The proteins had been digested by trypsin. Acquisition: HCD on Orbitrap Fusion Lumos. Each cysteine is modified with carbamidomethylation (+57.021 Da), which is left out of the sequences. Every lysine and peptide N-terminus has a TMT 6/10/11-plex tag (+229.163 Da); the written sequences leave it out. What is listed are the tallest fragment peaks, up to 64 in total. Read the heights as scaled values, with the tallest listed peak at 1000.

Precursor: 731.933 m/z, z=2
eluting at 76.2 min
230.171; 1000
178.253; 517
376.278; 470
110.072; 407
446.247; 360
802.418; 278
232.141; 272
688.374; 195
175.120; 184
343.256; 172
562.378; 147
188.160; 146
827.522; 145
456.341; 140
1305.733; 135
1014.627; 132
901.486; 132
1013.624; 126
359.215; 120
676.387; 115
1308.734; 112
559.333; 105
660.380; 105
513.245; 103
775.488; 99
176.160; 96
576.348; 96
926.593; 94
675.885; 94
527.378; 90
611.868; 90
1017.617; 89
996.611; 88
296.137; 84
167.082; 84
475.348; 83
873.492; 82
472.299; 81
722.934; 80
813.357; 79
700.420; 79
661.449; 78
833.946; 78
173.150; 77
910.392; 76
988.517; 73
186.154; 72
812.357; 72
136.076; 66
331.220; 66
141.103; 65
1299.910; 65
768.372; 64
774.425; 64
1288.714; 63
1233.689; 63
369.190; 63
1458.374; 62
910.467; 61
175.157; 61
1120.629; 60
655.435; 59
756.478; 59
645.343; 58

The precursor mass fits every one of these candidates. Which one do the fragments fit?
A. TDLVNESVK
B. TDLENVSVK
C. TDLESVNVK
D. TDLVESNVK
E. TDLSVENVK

The peptide is TDLENVSVK (B).

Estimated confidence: 99%
Assignments: y1 376.278 | y2 475.348 | y3 562.378 | y4 661.449 | y5 775.488 | y7 1017.617 | b1 331.220 | b2 446.247 | b3 559.333 | b4 688.374 | b5 802.418 | b6 901.486 | b7 988.517 | a4 660.380 | a5 774.425 | a6 873.492 | p-H2O^2 722.934 | tag ion 230.171